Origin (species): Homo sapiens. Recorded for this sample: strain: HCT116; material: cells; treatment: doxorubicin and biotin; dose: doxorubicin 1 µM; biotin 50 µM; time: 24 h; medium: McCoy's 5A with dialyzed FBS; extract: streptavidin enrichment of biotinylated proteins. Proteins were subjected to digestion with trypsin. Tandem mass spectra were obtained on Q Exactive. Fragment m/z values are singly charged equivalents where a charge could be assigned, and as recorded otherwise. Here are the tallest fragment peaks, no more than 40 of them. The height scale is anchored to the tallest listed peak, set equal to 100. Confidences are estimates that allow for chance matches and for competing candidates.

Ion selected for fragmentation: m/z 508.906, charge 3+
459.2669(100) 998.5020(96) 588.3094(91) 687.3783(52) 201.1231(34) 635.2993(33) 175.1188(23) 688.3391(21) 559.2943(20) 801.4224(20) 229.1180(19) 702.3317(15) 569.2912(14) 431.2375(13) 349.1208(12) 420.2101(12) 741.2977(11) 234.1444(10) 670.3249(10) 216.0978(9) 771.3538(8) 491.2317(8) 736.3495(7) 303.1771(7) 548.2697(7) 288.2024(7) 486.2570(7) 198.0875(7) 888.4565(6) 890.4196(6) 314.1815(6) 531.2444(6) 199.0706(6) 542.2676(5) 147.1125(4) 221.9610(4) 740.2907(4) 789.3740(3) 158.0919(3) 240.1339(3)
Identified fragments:
  147.1125 y1
  234.1444 y2
  420.2101 y4
  548.2697 y5
  635.2993 y6
  736.3495 y7
  486.2570 b4
  702.3317 b6
  789.3740 b7
  890.4196 b8
  531.2444 y5-NH3
  240.1339 b2-H2O
  569.2912 b5-H2O
  771.3538 b7-H2O
Ranked matches:
* KEIDTDSTSQGESK [confident, 99%]
Modified residues: none
Formula: C60H101N17O29
Matched intensity: 19%
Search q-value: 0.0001
Protein match: E3 SUMO-protein ligase RanBP2 (RANBP2, P49792)
Measured neutral mass: 1523.696 Da